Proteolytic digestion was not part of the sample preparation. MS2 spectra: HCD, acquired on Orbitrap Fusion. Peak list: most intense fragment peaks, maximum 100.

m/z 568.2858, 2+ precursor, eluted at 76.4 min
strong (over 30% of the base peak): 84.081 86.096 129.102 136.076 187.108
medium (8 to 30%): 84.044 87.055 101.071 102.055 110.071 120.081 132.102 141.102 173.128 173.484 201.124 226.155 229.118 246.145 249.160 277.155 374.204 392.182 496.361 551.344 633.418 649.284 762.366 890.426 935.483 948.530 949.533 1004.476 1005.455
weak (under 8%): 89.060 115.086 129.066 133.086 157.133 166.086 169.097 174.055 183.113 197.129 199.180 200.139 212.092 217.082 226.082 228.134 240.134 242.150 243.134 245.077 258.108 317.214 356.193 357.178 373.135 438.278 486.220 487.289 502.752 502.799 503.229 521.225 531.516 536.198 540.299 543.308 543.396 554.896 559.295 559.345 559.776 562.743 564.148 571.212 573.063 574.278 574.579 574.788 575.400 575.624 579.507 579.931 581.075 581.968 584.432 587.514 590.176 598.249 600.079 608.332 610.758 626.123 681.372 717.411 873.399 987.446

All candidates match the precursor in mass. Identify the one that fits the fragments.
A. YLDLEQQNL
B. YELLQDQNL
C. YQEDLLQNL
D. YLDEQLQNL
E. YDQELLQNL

YLDEQLQNL, labeled D. The number of matched b and y ions is 8 for A, 6 for B, 9 for C, 11 for D and 9 for E.

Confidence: 99%
Matched peaks: 84.044 [imm(E-H2O)] | 86.096 [imm(L/I)] | 87.055 [imm(N)] | 101.071 [imm(Q)] | 102.055 [imm(E)] | 132.102 [y1] | 136.076 [imm(Y)] | 228.134 [y2-H2O] | 229.118 [y2-NH3] | 246.145 [y2] | 249.160 [a2] | 277.155 [b2] | 356.193 [y3-H2O] | 357.178 [y3-NH3] | 373.135 [DEQ internal] | 374.204 [y3] | 392.182 [b3] | 486.220 [LDEQ internal] | 487.289 [y4] | 521.225 [b4] | 559.776 [precursor-NH3^2] | 649.284 [b5] | 762.366 [b6] | 873.399 [b7-NH3] | 890.426 [b7] | 987.446 [b8-NH3] | 1004.476 [b8]